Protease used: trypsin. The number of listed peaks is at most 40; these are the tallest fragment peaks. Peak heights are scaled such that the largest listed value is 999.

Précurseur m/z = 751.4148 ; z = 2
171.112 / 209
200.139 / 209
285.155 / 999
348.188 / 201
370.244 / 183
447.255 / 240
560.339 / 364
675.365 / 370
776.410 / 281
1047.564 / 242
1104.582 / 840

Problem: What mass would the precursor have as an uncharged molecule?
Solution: Take the m/z, subtract 1.00728, multiply what remains by 2, and you get 1500.815 Da.

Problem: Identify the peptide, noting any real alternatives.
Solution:
1) VANIGGTITN[+0.9840]IVNSK | 0.98

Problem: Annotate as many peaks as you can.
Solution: y3 348.188, y4 447.255, y5 560.339, y6 675.365, y7 776.410, y10 1047.564, y11 1104.582, b2 171.112, b3 285.155